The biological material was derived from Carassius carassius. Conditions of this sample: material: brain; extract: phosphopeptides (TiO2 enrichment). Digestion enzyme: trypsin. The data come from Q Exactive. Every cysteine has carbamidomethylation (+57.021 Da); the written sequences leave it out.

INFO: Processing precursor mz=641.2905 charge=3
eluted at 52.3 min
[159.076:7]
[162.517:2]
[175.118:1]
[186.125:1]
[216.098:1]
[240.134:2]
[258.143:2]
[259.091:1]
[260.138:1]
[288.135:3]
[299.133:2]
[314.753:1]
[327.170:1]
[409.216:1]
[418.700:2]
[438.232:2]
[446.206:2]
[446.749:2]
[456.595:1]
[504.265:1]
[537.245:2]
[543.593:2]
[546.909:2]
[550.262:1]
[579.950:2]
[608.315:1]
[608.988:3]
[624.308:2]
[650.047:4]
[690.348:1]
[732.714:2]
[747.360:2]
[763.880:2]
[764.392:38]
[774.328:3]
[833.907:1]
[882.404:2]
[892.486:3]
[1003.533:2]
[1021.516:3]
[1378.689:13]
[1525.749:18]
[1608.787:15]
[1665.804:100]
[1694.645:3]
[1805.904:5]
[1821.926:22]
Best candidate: SAGT[Phospho]FEEVEKPSAAYQK
How sure: near certain, 99%
Formula: C81H125N20O32P
Monoisotopic mass: 1920.8506 Da
Precursor error: -0.5 ppm
Intensity explained: 74%
Neutral mass: 1920.850 Da
Residues the ladder does not order: S1-A2, E6-V8, P11-A14, Y15-K17
Labelled peaks:
b2 159.076
b3 216.098
y2-17 258.143
int EE 259.091
b4-98 299.133
y3 438.232
b5-98 446.206
y8^2+ 446.749
y7-17 747.360
y7 764.392
y15^2+ 882.404
y8 892.486
y9-18 1003.533
y9 1021.516
y12 1378.689
y13 1525.749
y14-98 1608.787
y15-98 1665.804